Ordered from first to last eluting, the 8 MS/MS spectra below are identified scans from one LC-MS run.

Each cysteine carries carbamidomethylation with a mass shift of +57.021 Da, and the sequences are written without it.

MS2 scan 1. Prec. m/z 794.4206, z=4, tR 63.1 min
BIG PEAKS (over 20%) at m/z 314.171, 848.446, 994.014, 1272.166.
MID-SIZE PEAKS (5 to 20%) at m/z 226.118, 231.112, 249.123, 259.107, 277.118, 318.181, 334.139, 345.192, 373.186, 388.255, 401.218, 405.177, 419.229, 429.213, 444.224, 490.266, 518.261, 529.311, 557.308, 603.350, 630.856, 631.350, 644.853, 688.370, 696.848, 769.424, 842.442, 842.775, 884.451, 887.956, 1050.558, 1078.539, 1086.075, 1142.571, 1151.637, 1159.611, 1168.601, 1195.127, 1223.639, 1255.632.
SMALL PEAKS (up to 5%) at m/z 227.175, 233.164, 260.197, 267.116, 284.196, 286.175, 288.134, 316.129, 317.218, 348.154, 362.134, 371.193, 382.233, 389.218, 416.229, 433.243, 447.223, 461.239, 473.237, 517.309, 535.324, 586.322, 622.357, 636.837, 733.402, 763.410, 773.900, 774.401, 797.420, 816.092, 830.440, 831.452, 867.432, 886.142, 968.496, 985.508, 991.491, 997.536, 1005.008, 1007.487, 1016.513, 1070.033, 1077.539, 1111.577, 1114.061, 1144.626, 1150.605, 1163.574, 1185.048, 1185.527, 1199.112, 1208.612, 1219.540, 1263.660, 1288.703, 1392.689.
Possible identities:
#1 LAEFGIPGAFALPRPMLHSGNLDFSFAGLK as its M+1 isotope - very strong, 99%
Measured neutral mass: 3173.653 Da (M+1 peak)
Matched peaks:
848.446,y24+++
1272.166,y24++
994.014,y18++
314.171,b3
1086.075,y20++
1223.639,y23++
1255.632,y12
1159.611,y21++
226.118,int. PGA
334.139,int. EFG
518.261,b5
1050.558,y19++
1168.601,y11
444.224,int. PGAFA
769.424,y7
259.107,int. EF-H2O
557.308,int. PGAFAL
884.451,y8
490.266,y9-H2O++
373.186,int. PGAF
1195.127,y22++
405.177,int. AEFG
631.350,b6
688.370,b20+++
249.123,int. EF-CO
696.848,y13++
603.350,a6
318.181,int. FGI
388.255,y4
277.118,int. EF
317.218,y3
816.092,y23+++
316.129,int. EFG-H2O
997.536,y9
985.508,b10-H2O
461.239,b4
1111.577,y10
622.357,y6
389.218,int. FAGL
886.142,y25+++
447.223,int. EFGI
348.154,int. AEF
867.432,y16++
1263.660,y24-NH3++
433.243,a4
286.175,a3
535.324,y5
260.197,y2
1392.689,y13

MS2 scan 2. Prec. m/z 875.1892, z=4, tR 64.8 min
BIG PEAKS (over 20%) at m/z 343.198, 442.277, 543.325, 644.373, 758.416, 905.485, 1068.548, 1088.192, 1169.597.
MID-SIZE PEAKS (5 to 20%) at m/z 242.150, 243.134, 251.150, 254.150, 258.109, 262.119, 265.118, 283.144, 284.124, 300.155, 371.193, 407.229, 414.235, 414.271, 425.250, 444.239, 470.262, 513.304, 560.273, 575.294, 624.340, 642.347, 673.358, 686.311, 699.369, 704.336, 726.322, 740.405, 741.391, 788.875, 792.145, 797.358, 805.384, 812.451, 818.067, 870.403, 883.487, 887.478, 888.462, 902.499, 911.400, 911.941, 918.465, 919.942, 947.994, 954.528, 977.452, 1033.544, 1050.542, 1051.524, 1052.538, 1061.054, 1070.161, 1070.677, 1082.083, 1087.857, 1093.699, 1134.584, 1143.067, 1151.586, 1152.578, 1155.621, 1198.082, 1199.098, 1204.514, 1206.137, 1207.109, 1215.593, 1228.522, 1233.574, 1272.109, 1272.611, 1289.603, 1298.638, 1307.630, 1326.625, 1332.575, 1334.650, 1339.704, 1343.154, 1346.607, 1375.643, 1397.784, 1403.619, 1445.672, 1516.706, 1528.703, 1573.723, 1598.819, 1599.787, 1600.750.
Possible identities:
#1 TQLVAEGIAAMQCGAFHISTAGITYFNTTPIGR as its M+1 isotope - very strong, 99%
Measured neutral mass: 3496.728 Da (M+1 peak)
Matched peaks:
758.416,y7
905.485,y8
442.277,y4
343.198,b3
644.373,y6
1068.548,y9
1169.597,y10
543.325,y5
888.462,y8-NH3
812.451,b8
883.487,b9
741.391,y7-NH3
699.369,b7
954.528,b10
642.347,b6
513.304,b5
1152.578,y10-NH3
740.405,y7-H2O
1198.082,y22-NH3++
258.109,int. AEG
1272.611,y23++ iso1
265.118,int. TY
1307.630,y24++
262.119,int. FN
887.478,y8-H2O
251.150,int. HI
1339.704,y12
1051.524,y9-NH3
242.150,int. QL
1598.819,y15
1298.638,y24-H2O++
1151.586,y10-H2O
371.193,int. AEGI
1343.154,y25++
624.340,b6-H2O
425.250,y4-NH3
1050.542,y9-H2O
300.155,int. VAE
444.239,y8-H2O++
1272.109,y23++

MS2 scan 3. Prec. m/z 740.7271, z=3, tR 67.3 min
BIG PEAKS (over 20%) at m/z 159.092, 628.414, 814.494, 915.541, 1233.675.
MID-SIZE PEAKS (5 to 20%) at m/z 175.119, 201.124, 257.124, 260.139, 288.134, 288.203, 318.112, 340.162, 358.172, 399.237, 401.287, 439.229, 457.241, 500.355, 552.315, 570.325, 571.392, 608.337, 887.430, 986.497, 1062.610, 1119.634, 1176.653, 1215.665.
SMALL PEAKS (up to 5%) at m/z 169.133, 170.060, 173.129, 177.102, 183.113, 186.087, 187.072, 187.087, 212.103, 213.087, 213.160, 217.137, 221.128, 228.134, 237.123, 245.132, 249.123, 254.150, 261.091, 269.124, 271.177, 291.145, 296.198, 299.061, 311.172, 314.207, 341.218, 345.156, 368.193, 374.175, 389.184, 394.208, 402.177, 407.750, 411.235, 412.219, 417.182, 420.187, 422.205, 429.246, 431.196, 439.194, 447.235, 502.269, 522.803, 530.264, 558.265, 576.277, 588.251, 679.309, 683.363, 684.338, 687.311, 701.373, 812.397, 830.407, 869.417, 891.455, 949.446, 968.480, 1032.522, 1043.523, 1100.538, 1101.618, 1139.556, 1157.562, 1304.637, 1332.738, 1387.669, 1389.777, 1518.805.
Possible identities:
#1 AGQTVLMEGVGGGFTWGAVLLR as its M+1 isotope - very strong, 99%
Measured neutral mass: 2219.159 Da (M+1 peak)
Matched peaks:
628.414,y6
814.494,y7
915.541,y8
159.092,W immonium
1233.675,y12
571.392,y5
439.229,b5-H2O
175.119,y1
500.355,y4
401.287,y3
340.162,b4-H2O
399.237,y7-NH3++
257.124,b3
457.241,b5
1176.653,y11
288.203,y2
260.139,int. TW-CO
1215.665,y12-H2O
570.325,b6
358.172,b4
1062.610,y9
552.315,b6-H2O
1119.634,y10
887.430,b9
288.134,int. TW
201.124,int. TV
986.497,b10
318.112,int. MEG
608.337,y12-H2O++
869.417,b9-H2O
429.246,a5
261.091,int. ME
217.137,int. LM-CO
1157.562,b13
173.129,int. TV-CO
245.132,int. LM
830.407,b8
407.750,y7++
812.397,b8-H2O
314.207,int. TVL
186.087,int. GQ
187.072,int. EG
1139.556,b13-H2O
374.175,int. LME
296.198,int. TVL-H2O
228.134,int. GAV
183.113,int. TV-H2O
968.480,b10-H2O
213.160,int. VL
249.123,int. FT
684.338,b7-NH3
431.196,int. LMEG
345.156,int. TWG
1101.618,y10-H2O
1387.669,b15-H2O
1043.523,b11
1304.637,b14
221.128,int. FT-CO
417.182,int. MEGV
1332.738,y13
341.218,int. GAVL
271.177,y2-NH3
1100.538,b12
1518.805,y15
522.803,y9-H2O++

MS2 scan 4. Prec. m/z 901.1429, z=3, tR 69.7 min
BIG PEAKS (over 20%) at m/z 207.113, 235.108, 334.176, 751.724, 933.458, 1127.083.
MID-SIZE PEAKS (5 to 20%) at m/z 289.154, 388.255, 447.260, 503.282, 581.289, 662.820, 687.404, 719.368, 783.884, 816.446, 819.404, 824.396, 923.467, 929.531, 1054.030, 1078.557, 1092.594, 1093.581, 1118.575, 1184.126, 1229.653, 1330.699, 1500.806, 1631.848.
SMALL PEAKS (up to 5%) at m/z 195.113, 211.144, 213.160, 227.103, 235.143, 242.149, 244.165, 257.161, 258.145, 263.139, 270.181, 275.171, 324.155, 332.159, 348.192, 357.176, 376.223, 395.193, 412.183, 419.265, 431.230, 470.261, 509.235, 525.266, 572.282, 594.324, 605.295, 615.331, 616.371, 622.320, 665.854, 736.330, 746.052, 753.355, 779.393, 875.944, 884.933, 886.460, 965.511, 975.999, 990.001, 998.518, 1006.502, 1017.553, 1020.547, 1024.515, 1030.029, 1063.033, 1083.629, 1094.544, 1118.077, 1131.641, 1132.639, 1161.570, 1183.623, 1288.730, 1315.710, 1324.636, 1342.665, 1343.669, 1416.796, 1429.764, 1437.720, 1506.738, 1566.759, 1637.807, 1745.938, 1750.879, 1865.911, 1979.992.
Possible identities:
#1 AYVLPPEANLMAVTHYLEALDLQK as its M+2 isotope - very strong, 99%
Measured neutral mass: 2700.407 Da (M+2 peak)
Matched peaks:
1127.083,y20++
235.108,b2
334.176,b3
207.113,a2
1078.557,y19++
388.255,y3
1330.699,y11
929.531,y8
1092.594,y9
1118.575,y20-NH3++
503.282,y4
687.404,y6
1184.126,y21++ iso1
447.260,b4
1500.806,y13
816.446,y7
1229.653,y10
1631.848,y14
622.320,int. PPEANL
1429.764,y12
419.265,a4
275.171,y2
1118.077,y20-H2O++
258.145,y2-NH3
616.371,y5
1183.623,y21++
395.193,int. PPEA
965.511,y17++
324.155,int. PPE
509.235,int. PPEAN
615.331,y10++
211.144,int. LP
242.149,int. LQ
1030.029,y18++
257.161,y2-H2O
263.139,int. YV
213.160,int. VL
470.261,int. LDLQ
376.223,int. YVL
525.266,int. PEANL
227.103,int. PE
412.183,int. PEAN
195.113,int. PP
235.143,int. YV-CO
357.176,int. DLQ
665.854,y11++

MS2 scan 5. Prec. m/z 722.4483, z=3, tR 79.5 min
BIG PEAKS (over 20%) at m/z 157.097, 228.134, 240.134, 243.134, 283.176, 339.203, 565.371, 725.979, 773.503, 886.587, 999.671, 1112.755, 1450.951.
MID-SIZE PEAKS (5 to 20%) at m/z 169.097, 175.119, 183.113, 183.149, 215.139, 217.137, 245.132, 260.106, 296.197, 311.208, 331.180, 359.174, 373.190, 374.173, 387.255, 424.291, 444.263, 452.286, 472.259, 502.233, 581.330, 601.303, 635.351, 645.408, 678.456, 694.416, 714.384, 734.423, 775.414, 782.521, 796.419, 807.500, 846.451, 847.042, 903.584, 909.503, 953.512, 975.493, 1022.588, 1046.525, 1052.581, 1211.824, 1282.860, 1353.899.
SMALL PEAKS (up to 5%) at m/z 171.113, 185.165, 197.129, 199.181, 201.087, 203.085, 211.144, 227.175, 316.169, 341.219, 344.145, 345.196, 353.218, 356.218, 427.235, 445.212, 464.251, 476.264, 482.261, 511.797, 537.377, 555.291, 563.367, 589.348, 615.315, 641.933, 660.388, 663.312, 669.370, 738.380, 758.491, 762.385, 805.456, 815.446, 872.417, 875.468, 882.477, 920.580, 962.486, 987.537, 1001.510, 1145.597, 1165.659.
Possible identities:
#1 VGAMIEIPAAVLLLPLFLRK as its M+1 isotope - very strong, 99%
Measured neutral mass: 2164.323 Da (M+1 peak)
Matched peaks:
773.503,y6
725.979,y13++
228.134,b3
999.671,y8
1112.755,y9
886.587,y7
1450.951,y13
157.097,b2
565.371,int. PAAVLL
243.134,int. IE
339.203,int. PAAV
240.134,int. PAA
452.286,int. PAAVL
1211.824,y10
359.174,b4
1052.581,b11
215.139,int. IE-CO
260.106,int. GAM
374.173,int. MIE
387.255,y6++
953.512,b10
782.521,y14++
217.137,int. MI-CO
373.190,int. GAMI
714.384,b7
331.180,a4
169.097,int. PA
1282.860,y11
444.263,a5
847.042,y15++
903.584,y16++
601.303,b6
183.149,int. IP-CO
245.132,int. MI
472.259,b5
1353.899,y12
563.367,y4
353.218,int. IPAA
211.144,int. IP
171.113,int. AV
227.175,int. LL
203.085,int. AM
356.218,int. IEI
1165.659,b12
445.212,int. AMIE
316.169,int. AMI
199.181,int. LL-CO
641.933,y11++
882.477,b9

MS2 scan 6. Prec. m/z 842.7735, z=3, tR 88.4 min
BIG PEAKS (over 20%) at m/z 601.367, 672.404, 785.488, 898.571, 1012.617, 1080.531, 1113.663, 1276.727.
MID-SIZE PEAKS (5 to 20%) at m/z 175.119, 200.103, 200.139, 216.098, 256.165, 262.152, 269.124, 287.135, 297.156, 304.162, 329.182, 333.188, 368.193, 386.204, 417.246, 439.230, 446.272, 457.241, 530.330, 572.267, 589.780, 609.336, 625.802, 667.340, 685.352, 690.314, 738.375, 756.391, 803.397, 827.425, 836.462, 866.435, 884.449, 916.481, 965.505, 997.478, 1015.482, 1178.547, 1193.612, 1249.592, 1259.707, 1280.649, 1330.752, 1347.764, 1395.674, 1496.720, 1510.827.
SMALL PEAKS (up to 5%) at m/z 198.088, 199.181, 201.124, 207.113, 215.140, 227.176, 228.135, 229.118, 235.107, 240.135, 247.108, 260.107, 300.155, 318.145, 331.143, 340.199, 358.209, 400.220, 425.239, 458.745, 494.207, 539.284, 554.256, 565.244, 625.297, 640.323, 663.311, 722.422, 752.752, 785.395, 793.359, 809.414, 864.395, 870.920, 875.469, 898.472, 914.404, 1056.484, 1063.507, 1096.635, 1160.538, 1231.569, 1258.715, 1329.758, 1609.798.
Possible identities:
#1 AGASVADIAAGMYAYTNILAALLER as its M+1 isotope - very strong, 99%
Measured neutral mass: 2525.299 Da (M+1 peak)
Matched peaks:
785.488,y7
672.404,y6
1113.663,y10
1012.617,y9
601.367,y5
898.571,y8
1276.727,y11
175.119,y1
417.246,y3
368.193,b5-H2O
530.330,y4
1015.482,b12
1347.764,y12
884.449,b11
304.162,y2
216.098,int. TN
1249.592,b14
685.352,b8
269.124,b4-H2O
756.391,b9
572.267,b7
667.340,b8-H2O
1178.547,b13
386.204,b5
1259.707,y11-NH3
738.375,b9-H2O
1330.752,y12-H2O iso1
200.139,int. NI-CO
287.135,b4
1510.827,y13
827.425,b10
866.435,b11-H2O
329.182,int. TNI
200.103,b3
457.241,b6
439.230,b6-H2O
997.478,b12-H2O
256.165,int. IAA
228.135,int. NI
199.181,int. IL-CO
1096.635,y10-NH3
554.256,b7-H2O
331.143,int. AAGM
358.209,a5
227.176,int. IL
260.107,int. AGM
198.088,int. TN-H2O
1258.715,y11-H2O
400.220,y3-NH3
201.124,int. DI-CO
207.113,int. YA-CO
235.107,int. YA
1160.538,b13-H2O
300.155,int. ADI
809.414,b10-H2O
1329.758,y12-H2O
1231.569,b14-H2O
229.118,int. DI

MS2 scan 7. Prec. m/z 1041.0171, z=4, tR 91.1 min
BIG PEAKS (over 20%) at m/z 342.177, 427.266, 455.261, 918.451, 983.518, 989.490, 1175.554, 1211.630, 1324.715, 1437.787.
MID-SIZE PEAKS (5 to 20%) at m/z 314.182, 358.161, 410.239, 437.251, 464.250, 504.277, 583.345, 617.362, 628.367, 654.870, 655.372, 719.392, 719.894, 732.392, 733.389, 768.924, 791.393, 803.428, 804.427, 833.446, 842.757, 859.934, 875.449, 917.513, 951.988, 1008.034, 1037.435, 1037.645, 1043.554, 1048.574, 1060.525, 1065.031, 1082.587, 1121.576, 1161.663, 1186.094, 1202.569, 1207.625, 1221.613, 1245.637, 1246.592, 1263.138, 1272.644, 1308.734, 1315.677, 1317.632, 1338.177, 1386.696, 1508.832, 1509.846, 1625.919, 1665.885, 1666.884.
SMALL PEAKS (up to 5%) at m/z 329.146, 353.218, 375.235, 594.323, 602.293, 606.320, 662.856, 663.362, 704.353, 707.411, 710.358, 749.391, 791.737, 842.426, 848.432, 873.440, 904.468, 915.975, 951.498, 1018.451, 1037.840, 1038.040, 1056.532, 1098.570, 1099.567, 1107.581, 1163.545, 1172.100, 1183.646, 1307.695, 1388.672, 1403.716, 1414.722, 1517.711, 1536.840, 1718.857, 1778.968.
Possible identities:
#1 MPPLSESEFLALATQELDRIEATVEAAADAADADIEISR as its M+2 isotope - very strong, 99%
Measured neutral mass: 4160.039 Da (M+2 peak)
Matched peaks:
989.490,y9
918.451,y8
1175.554,y11
1246.592,y12
733.389,y6 iso1
1060.525,y10
804.427,y7 iso1
803.428,y7
1121.576,b20++
617.362,y5
1263.138,b23-H2O++
1317.632,y13
732.392,y6
1186.094,b21++
1065.031,b19++
504.277,y4
1386.696,b13
1221.613,b22++
358.161,int. ELD
1202.569,b11
1388.672,y14
329.146,int. AAAD
1517.711,y15
1018.451,b9
375.235,y3
1056.532,b19-NH3++

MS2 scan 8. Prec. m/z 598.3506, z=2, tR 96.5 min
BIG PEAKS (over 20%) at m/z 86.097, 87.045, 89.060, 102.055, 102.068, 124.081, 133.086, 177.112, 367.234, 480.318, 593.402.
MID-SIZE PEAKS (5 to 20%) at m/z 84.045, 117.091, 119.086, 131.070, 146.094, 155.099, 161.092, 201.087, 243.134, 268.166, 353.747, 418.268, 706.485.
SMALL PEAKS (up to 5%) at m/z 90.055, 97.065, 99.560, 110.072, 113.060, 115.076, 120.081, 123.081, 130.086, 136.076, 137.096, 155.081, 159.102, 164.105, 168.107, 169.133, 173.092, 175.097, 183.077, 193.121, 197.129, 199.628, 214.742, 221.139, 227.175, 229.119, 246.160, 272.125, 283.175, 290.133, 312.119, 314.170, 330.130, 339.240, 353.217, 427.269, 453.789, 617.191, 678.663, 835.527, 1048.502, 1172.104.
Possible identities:
#1 (+26)-VAAVLLLEAEAA - strong, 85%
Measured neutral mass: 1194.687 Da
Matched peaks:
480.318,b5
593.402,b6
86.097,L/I immonium
367.234,b4
102.055,E immonium
706.485,b7
161.092,y2
268.166,b3
84.045,E-H2O immonium
272.125,y3-H2O
197.129,b2
90.055,y1
169.133,a2
312.119,int. EAE-H2O
835.527,b8
330.130,int. EAE
339.240,a4
314.170,int. LEA
290.133,y3

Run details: The sample is from Cupriavidus necator H16. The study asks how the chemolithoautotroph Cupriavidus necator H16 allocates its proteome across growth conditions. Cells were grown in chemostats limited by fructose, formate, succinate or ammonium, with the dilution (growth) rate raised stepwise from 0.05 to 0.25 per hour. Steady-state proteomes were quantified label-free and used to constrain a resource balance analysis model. Sample conditions: strain: H16 (DSM 428); genome: GCA_000009285.2; material: whole cells; setting: chemostat steady state; medium: minimal medium, ammonium limitation (fructose carbon source); dilution rate: 0.20 per hour. Enzyme: trypsin. These are HCD spectra acquired on Q Exactive HF.